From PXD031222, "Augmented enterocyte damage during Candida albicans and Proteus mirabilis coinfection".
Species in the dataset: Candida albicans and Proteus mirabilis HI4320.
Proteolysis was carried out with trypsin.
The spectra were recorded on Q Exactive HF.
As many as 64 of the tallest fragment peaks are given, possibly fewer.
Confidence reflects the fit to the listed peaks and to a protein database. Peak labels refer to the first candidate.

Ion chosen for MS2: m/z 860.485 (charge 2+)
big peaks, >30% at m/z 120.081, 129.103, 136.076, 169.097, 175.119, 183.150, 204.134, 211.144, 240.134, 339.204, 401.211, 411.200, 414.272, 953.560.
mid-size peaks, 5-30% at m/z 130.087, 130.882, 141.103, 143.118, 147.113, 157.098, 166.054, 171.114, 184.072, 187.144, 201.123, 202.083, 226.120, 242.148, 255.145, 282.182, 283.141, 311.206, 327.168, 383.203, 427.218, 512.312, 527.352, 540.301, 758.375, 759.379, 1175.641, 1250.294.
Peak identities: 147.113 -> y1 +K; 204.134 -> y2 +G; 414.272 -> y4 +PI; 527.352 -> y5 +L; 953.560 -> y9; 202.083 -> b3 +GSG; 129.103 -> y1-18; 130.087 -> y1-17; 184.072 -> b3-18; 283.141 -> b4-18; 411.200 -> b6-18; 226.120 -> int. GAP; 282.182 -> int. APL; 339.204 -> int. PLQ; 427.218 -> int. PLSE; 540.301 -> int. PLSEL
Best hit: GSGVGAPLQPLSELPIGK
P(correct): 90%
Next best: none
PTMs: none; Theoretical neutral mass: 1718.9567 Da; Bonds covered: 6 of 17; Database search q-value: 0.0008; Protein: 1-deoxy-D-xylulose-5-phosphate synthase (dxs, B4EU31)